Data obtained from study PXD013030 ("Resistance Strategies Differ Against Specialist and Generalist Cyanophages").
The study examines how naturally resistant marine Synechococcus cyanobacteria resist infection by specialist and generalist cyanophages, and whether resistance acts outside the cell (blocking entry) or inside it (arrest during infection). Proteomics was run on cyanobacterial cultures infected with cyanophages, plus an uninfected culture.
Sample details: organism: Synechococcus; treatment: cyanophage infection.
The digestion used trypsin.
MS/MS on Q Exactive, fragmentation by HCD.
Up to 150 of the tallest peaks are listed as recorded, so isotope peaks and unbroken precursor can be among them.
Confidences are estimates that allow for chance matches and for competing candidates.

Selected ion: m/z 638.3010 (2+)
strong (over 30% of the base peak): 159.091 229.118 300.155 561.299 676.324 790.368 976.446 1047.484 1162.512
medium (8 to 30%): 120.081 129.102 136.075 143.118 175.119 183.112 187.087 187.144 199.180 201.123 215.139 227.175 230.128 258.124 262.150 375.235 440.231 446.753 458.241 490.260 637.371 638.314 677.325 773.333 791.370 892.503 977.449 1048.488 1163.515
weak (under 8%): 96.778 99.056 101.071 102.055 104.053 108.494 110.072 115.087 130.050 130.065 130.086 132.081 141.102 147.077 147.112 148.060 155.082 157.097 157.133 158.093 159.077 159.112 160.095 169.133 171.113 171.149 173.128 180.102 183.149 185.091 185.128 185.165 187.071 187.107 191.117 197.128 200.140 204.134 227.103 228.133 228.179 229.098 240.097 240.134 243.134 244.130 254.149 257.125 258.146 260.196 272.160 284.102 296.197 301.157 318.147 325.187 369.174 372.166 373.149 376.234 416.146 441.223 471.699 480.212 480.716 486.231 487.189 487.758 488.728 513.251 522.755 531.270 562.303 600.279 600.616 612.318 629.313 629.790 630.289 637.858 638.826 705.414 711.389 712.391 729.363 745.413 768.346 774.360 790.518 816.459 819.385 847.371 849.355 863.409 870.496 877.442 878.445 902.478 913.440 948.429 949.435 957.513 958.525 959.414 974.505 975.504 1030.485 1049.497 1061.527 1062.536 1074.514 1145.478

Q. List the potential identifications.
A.
- IDAWNDADLSR - near certain

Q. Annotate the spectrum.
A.
- y1-NH3, 158.09
- int. DA-CO, 159.08
- W immonium, 159.09
- W immonium 13C, 160.10
- y1, 175.12
- int. DA, 187.07
- a2, 201.12
- b2, 229.12
- int. AW-CO, 230.13
- int. AW, 258.12
- y2, 262.15
- a3, 272.16
- b3, 300.16
- b3 13C, 301.16
- int. AWN, 372.17
- int. DAW, 373.15
- y3, 375.24
- y3 13C, 376.23
- a4, 458.24
- y8-NH3^2+, 480.21
- y8-NH3^2+ 13C, 480.72
- b4, 486.23
- y8^2+, 488.73
- y4, 490.26
- y5, 561.30
- y5 13C, 562.30
- b5, 600.28
- prec-NH3^2+, 629.79
- prec-NH3^2+ 13C, 630.29
- y6, 676.32
- y6 13C, 677.33
- y7, 790.37
- y7 13C, 791.37
- y8-NH3, 959.41
- y8, 976.45
- y8 13C, 977.45
- y9, 1047.48
- y9 13C, 1048.49
- y9 13C2, 1049.50
- y10-NH3, 1145.48
- y10, 1162.51
- y10 13C, 1163.52

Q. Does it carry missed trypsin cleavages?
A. No, none.